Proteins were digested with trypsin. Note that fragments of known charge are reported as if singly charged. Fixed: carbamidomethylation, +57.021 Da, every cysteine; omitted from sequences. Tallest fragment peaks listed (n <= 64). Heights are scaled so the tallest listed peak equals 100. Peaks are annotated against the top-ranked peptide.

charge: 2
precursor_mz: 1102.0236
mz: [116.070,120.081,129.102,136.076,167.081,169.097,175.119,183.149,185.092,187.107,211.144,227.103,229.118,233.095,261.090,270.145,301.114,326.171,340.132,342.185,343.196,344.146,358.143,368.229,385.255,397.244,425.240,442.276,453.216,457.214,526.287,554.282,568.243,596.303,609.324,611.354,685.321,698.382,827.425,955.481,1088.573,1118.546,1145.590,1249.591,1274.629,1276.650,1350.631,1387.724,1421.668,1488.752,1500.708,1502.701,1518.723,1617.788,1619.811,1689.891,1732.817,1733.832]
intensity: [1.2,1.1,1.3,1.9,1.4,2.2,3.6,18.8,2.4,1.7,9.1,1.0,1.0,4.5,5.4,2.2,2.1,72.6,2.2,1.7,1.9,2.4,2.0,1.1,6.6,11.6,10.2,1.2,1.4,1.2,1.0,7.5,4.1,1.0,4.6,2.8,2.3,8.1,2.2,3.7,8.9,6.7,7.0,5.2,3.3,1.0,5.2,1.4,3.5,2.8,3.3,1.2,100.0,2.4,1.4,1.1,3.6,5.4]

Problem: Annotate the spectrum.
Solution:
175.119	y1 +R
385.255	y3 +PL
611.354	y5 +PE
698.382	y6 +S
827.425	y7 +E
955.481	y8 +Q
1118.546	y9 +Y
1249.591	y10 +M
1350.631	y11 +T
1421.668	y12 +A
1518.723	y13 +P
1617.788	y14 +V
1732.817	y15 +D
261.090	b2 +EM
358.143	b3 +P
685.321	b6 +IDV
368.229	y3-NH3
1500.708	y13-H2O
340.132	b3-H2O
453.216	b4-H2O
568.243	b5-H2O
233.095	a2
167.081	int. SP-H2O
169.097	int. PA
183.149	int. PI-CO
185.092	int. SP
211.144	int. PI
227.103	int. PE
229.118	int. ID
270.145	int. PAT
326.171	int. PID
342.185	int. MPI
425.240	int. PIDV
457.214	int. MPID
136.076	imm Y
1733.832	y15 iso1

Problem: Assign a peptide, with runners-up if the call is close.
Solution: {"EMPIDVPATMYQESPEPLR": "very strong"}

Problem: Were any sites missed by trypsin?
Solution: Missed cleavages: none.

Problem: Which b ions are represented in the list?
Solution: b2, b3 and b6.

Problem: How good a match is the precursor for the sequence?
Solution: The error is -0.5 ppm, given a calculated m/z of 1102.0241.

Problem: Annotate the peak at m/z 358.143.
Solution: The peak at m/z 358.143 is the ion b3, which here means the first 3 residues (EMP), charge 1+.